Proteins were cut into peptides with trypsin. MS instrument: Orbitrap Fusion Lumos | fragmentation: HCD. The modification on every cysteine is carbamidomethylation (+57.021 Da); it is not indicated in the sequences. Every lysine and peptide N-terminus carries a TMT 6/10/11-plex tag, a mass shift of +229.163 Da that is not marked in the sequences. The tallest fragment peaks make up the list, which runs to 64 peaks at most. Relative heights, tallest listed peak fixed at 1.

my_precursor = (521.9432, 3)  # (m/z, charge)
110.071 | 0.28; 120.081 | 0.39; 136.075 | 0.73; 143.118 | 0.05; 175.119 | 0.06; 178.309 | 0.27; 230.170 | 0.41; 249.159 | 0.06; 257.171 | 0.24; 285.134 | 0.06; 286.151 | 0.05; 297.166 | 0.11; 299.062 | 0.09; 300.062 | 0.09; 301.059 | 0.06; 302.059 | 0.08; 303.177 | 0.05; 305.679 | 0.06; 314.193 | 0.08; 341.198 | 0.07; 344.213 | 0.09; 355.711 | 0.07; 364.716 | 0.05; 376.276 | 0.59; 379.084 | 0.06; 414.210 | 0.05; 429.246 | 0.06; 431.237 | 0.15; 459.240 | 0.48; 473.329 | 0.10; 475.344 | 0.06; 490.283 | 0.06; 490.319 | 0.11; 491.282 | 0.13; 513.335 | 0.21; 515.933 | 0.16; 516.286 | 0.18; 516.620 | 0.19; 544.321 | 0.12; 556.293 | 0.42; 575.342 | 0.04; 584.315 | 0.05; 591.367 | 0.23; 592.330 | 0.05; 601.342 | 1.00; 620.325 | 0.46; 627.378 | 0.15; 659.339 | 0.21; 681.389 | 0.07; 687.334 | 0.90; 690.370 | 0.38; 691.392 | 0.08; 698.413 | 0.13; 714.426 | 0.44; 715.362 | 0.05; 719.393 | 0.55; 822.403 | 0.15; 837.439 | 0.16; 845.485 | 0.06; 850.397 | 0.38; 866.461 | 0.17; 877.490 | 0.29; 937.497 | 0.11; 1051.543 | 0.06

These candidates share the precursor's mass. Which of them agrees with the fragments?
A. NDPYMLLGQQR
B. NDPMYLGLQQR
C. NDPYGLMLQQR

B; NDPMYLGLQQR. The number of matched b and y ions is 9 for A, 12 for B and 7 for C.

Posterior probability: 99%
Ions assigned: y5 at 601.342 | b4 at 687.334 | immonium Y at 136.075 | b2 at 459.240 | y6 at 714.426 | b3 at 556.293 | cleaved tag at 230.170 | b5 at 850.397 | y7 at 877.490 | a4 at 659.339 | a5 at 822.403 | y3 at 431.237 | y4 at 544.321 | b1 at 344.213 | y1 at 175.119 | y5-17 at 584.315 | y3-17 at 414.210 | y2-17 at 286.151 | y2 at 303.177
Probably co-isolated: NFEVFANHK, charge 3, m/z 521.96; its peaks: y1 at 376.276 | b2 at 491.282 | y2 at 513.335 | b3 at 620.325 | y3 at 627.378 | y4 at 698.413 | b4 at 719.393 | y5 at 845.485 | b5 at 866.461 | b6 at 937.497 | b7 at 1051.543